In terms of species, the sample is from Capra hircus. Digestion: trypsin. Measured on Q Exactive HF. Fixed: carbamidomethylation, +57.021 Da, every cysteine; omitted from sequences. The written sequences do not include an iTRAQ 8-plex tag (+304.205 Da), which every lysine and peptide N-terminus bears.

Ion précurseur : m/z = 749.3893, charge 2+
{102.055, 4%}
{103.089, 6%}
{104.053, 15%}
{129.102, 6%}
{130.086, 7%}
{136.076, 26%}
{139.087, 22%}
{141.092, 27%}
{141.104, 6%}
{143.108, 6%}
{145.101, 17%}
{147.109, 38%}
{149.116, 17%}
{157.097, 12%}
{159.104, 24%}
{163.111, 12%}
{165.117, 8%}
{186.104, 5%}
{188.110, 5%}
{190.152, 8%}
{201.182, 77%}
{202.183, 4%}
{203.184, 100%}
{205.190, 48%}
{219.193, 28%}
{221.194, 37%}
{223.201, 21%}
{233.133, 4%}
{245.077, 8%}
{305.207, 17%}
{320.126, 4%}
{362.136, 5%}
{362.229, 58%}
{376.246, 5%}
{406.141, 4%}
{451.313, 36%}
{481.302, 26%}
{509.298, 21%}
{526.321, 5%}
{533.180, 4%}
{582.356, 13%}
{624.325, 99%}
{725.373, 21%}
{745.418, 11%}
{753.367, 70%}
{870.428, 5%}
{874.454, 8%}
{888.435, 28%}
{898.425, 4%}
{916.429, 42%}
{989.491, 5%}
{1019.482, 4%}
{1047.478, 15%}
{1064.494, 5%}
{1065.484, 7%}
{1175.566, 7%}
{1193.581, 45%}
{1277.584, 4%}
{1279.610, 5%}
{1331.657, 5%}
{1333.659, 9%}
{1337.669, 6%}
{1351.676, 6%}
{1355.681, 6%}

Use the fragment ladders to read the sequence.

The neutral mass of the precursor (m/z 749.3893, 2+) is 1496.764 Da.

Here is the y series, read from the C-terminus and starting from water plus a proton (19.018):
y1 451.313: +432.295 = K(+304.21)
y2 582.356: +131.043 = M
y3 745.418: +163.062 = Y
y4 874.454: +129.036 = E
y5 989.491: +115.037 = D
Going from the last y ion to the whole peptide (MH+): 508.28 = possibly F + G, or G + M(+15.99), after taking off the terminal +304.21 (order not shown)

The b series is read from the N-terminus and starts from a proton (1.007):
b1 362.229: +361.222 = G with the terminal +304.21
b2 509.298: +147.069 = F
b3 624.325: +115.027 = D
b4 753.367: +129.042 = E
b5 916.429: +163.062 = Y
b6 1047.478: +131.049 = M
Delta (MH+ - H2O - last b): 432.28 = K(+304.21)

Answer: the peptide is GFDEYMK, with calculated mass 1496.779 Da.

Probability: 99%
Peak labels:
102.055  Imm-E
104.053  Imm-M
136.076  Imm-Y
362.229  b1
451.313  y1
481.302  a2
509.298  b2
582.356  y2
624.325  b3
725.373  a4
745.418  y3
753.367  b4
874.454  y4
888.435  a5
898.425  b5-18
916.429  b5
989.491  y5
1047.478  b6